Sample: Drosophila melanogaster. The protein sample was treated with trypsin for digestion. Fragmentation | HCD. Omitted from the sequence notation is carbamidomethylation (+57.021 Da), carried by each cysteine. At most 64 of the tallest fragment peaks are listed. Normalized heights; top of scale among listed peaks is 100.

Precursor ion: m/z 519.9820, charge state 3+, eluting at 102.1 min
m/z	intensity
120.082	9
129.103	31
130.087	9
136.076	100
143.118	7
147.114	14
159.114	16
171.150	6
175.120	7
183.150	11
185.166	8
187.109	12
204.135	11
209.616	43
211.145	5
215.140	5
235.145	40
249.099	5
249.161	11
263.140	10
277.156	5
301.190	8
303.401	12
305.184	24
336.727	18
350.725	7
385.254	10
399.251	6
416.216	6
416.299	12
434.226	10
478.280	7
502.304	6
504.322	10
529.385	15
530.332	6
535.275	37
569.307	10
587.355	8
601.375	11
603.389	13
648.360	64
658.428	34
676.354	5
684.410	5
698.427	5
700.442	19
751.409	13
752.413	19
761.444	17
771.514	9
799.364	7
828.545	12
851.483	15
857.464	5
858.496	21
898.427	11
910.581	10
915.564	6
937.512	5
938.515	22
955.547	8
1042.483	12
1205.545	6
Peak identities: 147.114 -> y1 +K; 204.135 -> y2 +G; 305.184 -> y3 +T; 434.226 -> y4 +E; 535.275 -> y5 +T; 648.360 -> y6 +L; 761.444 -> y7 +I; 858.496 -> y8 +P; 955.547 -> y9 +P; 478.280 -> y9²⁺; 277.156 -> b2 +IY; 504.322 -> b4 +KV; 603.389 -> b5 +V; 700.442 -> b6 +P; 350.725 -> b6²⁺; 399.251 -> b7²⁺ +P; 910.581 -> b8 +I; 129.103 -> y1-H2O; 130.087 -> y1-NH3; 187.109 -> y2-NH3; 416.216 -> y4-H2O; 249.161 -> a2; 183.150 -> int(PI-CO); 211.145 -> int(PI); 215.140 -> int(LT); 136.076 -> immonium Y
Proposed peptide: IYKVVPPILTETGK
Assignment confidence: 0.99
Not ruled out: none
Elemental formula: C74H124N16O20
Mass error: +4.1 ppm
Matched intensity: 51%
Bonds covered: 11 of 13
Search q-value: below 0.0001
Precursor neutral mass: 1556.924 Da
Order not fixed by the main ion series: I1-Y2, K3-V4